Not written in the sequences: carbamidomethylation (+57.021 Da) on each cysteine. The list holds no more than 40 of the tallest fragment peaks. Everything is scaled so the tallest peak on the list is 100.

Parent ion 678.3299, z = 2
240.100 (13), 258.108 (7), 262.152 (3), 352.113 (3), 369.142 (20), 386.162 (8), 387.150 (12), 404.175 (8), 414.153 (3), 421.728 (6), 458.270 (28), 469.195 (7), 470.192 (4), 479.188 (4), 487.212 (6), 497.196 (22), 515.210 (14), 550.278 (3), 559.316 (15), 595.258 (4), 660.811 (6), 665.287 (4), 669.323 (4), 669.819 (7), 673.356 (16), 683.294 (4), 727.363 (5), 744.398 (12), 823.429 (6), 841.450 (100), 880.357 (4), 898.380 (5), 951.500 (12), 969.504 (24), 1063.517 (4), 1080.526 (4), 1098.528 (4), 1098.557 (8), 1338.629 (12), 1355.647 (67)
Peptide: EQEQPANTPVSR
Certainty: high
Alternative assignments: none found
Mods: none
Theoretical neutral mass: 1354.6477 Da
Precursor error: -1.8 ppm
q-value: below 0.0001
From protein: Uncharacterized protein (Amuc_1945, B2UNP2)
Protein positions: 483-494
Protein's organism: Akkermansia muciniphila
Neutral mass: 1354.645 Da
Stretches of unproven order: E1-Q2, P9-V10, S11-R12
Peaks accounted for:
240.100 13 b2-H2O
258.108 7 b2
262.152 3 y2
352.113 3 ?
369.142 20 b3-H2O
386.162 8 ?
387.150 12 b3
404.175 8 ?
414.153 3 ?
421.728 6 ?
458.270 28 y4
469.195 7 ?
470.192 4 ?
479.188 4 ?
487.212 6 a4
497.196 22 b4-H2O
515.210 14 b4
550.278 3 ?
559.316 15 y5
595.258 4 ?
660.811 6 ?
665.287 4 b6-H2O
669.323 4 precursor-H2O++
669.819 7 precursor-NH3++
673.356 16 y6
683.294 4 b6
727.363 5 y7-NH3
744.398 12 y7
823.429 6 y8-H2O
841.450 100 y8
880.357 4 ?
898.380 5 b8
951.500 12 y9-H2O
969.504 24 y9
1063.517 4 ?
1080.526 4 y10-H2O
1098.528 4 ?
1098.557 8 y10
1338.629 12 ?
1355.647 67 precursor

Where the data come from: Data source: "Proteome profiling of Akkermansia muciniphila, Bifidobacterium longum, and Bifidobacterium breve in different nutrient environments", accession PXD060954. Taxonomy: Akkermansia muciniphila ATCC BAA-835. Conditions of this sample: strain: ATCC BAA-835; treatment: monoculture; medium: BHI base medium; material: cell pellet; time: 24 h. The protein sample was treated with trypsin for digestion. Acquisition instrument: timsTOF Pro.